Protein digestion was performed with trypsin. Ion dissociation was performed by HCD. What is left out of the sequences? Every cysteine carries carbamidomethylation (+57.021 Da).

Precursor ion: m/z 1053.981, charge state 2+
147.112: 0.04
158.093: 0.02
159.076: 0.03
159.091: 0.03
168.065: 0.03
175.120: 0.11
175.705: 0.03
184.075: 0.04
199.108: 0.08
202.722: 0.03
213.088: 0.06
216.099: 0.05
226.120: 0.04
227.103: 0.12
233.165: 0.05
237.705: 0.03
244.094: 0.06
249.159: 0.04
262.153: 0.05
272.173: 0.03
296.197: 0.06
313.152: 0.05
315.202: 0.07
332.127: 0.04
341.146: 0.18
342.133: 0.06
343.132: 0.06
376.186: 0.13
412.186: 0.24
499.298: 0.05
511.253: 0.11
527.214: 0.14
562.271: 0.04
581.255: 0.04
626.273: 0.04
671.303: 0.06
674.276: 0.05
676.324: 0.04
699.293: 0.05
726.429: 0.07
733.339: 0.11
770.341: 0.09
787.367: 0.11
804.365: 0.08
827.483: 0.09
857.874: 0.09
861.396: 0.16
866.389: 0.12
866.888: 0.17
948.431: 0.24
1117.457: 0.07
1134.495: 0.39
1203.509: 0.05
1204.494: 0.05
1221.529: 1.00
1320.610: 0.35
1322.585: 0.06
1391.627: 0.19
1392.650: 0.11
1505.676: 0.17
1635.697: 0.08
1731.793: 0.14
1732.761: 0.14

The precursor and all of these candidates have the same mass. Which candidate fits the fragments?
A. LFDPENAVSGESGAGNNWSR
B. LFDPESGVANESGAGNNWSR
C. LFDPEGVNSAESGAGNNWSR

A
b and y ions matched in the spectrum: 17 for A, 12 for B and 12 for C.

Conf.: near certain
Identified fragments:
- y(1)-NH3, 158.093
- immonium W, 159.091
- y(1), 175.120
- PE-CO internal, 199.108
- DP internal, 213.088
- SGA internal, 216.099
- PE internal, 227.103
- a(2), 233.165
- EN internal, 244.094
- y(2), 262.153
- PEN internal, 341.146
- DPE internal, 342.133
- b(3), 376.186
- PENA internal, 412.186
- PENAV internal, 511.253
- y(4), 562.271
- y(5), 676.324
- b(6)-NH3, 699.293
- y(6), 733.339
- b(7)-NH3, 770.341
- b(7), 787.367
- y(7), 804.365
- y(17)-NH3 2+, 857.874
- y(8), 861.396
- y(17) 2+, 866.389
- y(17) 2+ isotope, 866.888
- y(9), 948.431
- y(11)-NH3, 1117.457
- y(11), 1134.495
- y(12)-H2O, 1203.509
- y(12)-NH3, 1204.494
- y(12), 1221.529
- y(13), 1320.610
- y(14), 1391.627
- y(15), 1505.676
- y(17), 1731.793